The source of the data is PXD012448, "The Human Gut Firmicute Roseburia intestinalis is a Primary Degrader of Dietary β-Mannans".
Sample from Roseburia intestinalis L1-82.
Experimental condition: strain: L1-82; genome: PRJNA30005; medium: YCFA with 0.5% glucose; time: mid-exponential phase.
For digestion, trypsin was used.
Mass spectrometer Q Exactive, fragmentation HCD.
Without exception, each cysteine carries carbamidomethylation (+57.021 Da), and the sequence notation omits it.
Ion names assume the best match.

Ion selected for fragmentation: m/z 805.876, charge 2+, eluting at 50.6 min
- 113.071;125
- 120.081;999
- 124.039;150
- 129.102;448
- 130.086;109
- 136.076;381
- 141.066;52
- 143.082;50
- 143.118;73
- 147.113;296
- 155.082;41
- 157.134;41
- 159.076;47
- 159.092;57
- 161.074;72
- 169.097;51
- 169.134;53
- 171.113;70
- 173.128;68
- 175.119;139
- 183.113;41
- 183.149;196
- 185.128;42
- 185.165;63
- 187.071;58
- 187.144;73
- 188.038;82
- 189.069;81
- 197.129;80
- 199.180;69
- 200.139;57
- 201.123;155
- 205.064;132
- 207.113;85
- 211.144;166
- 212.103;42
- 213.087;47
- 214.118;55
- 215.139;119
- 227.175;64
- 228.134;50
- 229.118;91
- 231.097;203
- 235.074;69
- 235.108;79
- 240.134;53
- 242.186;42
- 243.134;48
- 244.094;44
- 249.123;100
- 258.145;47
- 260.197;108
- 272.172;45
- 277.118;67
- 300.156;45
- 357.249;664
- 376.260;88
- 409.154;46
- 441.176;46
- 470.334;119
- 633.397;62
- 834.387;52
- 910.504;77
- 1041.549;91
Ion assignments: 147.113 is y1 +K | 260.197 is y2 +L | 357.249 is y3 +P | 470.334 is y4 +L | 633.397 is y5 +Y | 910.504 is y7 +NY | 1041.549 is y8 +M | 205.064 is b2 +GM[Oxidation] | 129.102 is y1-H2O | 130.086 is y1-NH3 | 242.186 is y2-H2O | 141.066 is b2-CH4SO | 183.149 is int. LP-CO | 207.113 is int. FS-CO | 211.144 is int. LP | 235.108 is int. FS | 409.154 is int. MNY | 441.176 is int. NYY | 120.081 is immonium F | 136.076 is immonium Y
Candidates, best first:
1. GM[Oxidation]FSMMNYYLPLK | likely
2. GMFSM[Oxidation]MNYYLPLK | long shot
Organism: Roseburia intestinalis
Measured neutral mass: 1609.737 Da